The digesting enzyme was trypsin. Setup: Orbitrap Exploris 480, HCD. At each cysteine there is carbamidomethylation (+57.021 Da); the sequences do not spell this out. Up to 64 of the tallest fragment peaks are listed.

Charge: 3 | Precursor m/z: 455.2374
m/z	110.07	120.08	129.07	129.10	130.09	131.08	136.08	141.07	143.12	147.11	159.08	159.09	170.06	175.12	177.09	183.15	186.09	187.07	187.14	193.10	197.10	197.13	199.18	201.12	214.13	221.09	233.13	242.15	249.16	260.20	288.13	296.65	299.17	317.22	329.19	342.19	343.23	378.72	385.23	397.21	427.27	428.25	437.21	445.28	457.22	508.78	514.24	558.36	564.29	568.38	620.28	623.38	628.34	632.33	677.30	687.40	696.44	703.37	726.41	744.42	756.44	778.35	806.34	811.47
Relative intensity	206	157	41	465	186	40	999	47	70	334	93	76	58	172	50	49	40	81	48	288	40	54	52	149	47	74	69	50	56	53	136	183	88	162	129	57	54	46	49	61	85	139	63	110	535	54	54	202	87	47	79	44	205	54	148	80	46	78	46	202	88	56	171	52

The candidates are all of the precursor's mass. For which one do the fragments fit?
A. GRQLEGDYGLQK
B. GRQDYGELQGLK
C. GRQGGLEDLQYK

B
Matched b and y fragment ions: 4 for A, 13 for B and 3 for C.

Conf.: confident
Fragment ions: 129.10 [y1-H2O] | 130.09 [y1-NH3] | 136.08 [Y immonium] | 147.11 [y1] | 159.08 [int(GE-CO)] | 186.09 [int(QG)] | 187.07 [int(GE)] | 193.10 [int(YG-CO)] | 197.10 [b2-NH3] | 214.13 [b2] | 221.09 [int(YG)] | 242.15 [int(LQ)] | 260.20 [y2] | 299.17 [int(LQG)] | 317.22 [y3] | 342.19 [b3] | 427.27 [y4-H2O] | 428.25 [y4-NH3] | 445.28 [y4] | 457.22 [b4] | 558.36 [y5] | 620.28 [b5] | 677.30 [b6] | 687.40 [y6] | 726.41 [y7-H2O] | 744.42 [y7] | 778.35 [a7] | 806.34 [b7]